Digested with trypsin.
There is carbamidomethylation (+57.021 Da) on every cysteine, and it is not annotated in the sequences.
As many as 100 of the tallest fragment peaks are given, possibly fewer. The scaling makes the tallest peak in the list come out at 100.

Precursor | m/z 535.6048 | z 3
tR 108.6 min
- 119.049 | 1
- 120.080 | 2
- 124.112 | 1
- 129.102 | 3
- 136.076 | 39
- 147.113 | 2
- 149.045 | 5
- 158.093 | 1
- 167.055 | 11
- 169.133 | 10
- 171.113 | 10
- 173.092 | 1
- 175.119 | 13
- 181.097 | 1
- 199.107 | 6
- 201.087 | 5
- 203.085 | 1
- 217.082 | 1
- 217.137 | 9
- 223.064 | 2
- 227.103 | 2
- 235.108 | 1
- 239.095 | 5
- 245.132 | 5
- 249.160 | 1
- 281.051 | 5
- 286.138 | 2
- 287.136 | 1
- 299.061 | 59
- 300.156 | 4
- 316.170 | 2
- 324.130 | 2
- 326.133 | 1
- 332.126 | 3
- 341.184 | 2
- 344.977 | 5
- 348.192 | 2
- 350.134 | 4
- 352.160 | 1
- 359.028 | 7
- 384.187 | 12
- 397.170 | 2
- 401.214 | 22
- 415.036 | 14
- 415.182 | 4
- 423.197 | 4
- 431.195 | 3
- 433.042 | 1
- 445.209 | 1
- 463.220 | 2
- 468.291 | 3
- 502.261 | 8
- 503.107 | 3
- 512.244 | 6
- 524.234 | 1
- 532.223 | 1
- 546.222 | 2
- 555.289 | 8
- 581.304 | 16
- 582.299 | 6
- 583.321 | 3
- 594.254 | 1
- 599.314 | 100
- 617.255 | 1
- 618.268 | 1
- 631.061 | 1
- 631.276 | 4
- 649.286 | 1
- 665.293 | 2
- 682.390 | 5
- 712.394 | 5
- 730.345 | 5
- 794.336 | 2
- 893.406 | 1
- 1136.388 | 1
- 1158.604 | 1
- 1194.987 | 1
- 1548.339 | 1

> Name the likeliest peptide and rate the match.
{"LMAEVDAYIPTPER": 0.99}

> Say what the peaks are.
136.08 immonium Y
158.09 y1-NH3
171.11 internal PT-CO
173.09 internal AE-CO
175.12 y1
181.10 internal PT-H2O
199.11 internal PT
201.09 internal AE
203.09 internal MA
217.14 a2
227.10 internal PE
235.11 internal AY
245.13 b2
286.14 internal VDA
287.14 y2-NH3
300.16 internal AEV
316.17 b3
332.13 internal MAE
348.19 y6-NH3²⁺
350.13 internal DAY
384.19 y3-NH3
401.21 y3
415.18 internal AEVD
431.20 internal MAEV
445.21 b4
463.22 internal DAYI
502.26 y4
581.30 y5-H2O
599.31 y5
712.39 y6
730.35 b7
893.41 b8

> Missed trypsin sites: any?
Zero.

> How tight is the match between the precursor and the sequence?
theoretical_mz=535.6045; error=+0.6 ppm.

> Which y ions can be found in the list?
y1, y3, y4, y5 and y6.

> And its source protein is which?
Elongation factor Tu (tuf, P56003, Helicobacter pylori), residues 197 to 210.